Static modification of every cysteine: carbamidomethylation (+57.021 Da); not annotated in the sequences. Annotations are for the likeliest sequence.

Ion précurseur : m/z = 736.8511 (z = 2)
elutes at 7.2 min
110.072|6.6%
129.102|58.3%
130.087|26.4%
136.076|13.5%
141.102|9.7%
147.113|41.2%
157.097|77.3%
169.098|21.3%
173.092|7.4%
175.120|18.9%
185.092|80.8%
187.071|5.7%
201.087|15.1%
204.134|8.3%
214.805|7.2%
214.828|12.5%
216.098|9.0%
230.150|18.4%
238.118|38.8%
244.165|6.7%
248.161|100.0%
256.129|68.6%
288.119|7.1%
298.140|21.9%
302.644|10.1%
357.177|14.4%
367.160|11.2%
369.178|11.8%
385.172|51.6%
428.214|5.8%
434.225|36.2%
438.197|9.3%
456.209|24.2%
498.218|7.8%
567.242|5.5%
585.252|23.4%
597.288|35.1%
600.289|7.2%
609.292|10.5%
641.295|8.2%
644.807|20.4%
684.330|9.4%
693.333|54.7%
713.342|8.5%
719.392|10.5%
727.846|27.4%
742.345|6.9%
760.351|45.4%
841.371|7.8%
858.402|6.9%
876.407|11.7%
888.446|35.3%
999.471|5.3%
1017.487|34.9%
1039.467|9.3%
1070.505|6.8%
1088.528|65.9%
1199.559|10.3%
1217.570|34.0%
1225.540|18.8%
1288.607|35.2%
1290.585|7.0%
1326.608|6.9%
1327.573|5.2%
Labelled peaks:
y1 +K 147.113
y2 +T 248.161
y4 +GE 434.225
y5 +Y 597.288
y6 +Y 760.351
y7 +K 888.446
y8 +E 1017.487
y9 +A 1088.528
y10 +E 1217.570
y10²⁺ 609.292
y11 +A 1288.607
y11²⁺ 644.807
y12²⁺ +P 693.333
b2 +SP 185.092
b3 +A 256.129
b4 +E 385.172
b5 +A 456.209
b6 +E 585.252
b7 +K 713.342
b7²⁺ 357.177
b8 +Y 876.407
b9 +Y 1039.467
b11 +GE 1225.540
y1-H2O 129.102
y1-NH3 130.087
y2-H2O 230.150
y6-H2O 742.345
y8-H2O 999.471
y10-H2O 1199.559
y10-H2O²⁺ 600.289
y12-H2O²⁺ 684.330
b3-H2O 238.118
b4-H2O 367.160
b5-H2O 438.197
b6-H2O 567.242
b8-H2O 858.402
a2 157.097
a5 428.214
precursor-H2O²⁺ 727.846
internal PA-CO 141.102
internal PA 169.098
internal AE-CO 173.092
internal GE 187.071
internal AE 201.087
internal GET 288.119
internal PAE 298.140
internal PAEA 369.178
internal PAEAE 498.218
Y immonium 136.076
Peptide call: SPAEAEKYYGETK
Assignment confidence: secure, 99%
Calculated monoisotopic mass: 1471.6831 Da | Error: +3.1 ppm | Explained intensity: 91% | Bonds covered: 11 of 12 | Neutral mass: 1471.688 Da | Order not fixed by the main ion series: G10-E11

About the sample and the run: Sample: Brachypodium distachyon. Sample conditions: material: leaf; health: healthy; extract: co-immunoprecipitation eluate, in-gel trypsin digest. Cleaved with trypsin. These are HCD spectra acquired on Q Exactive HF.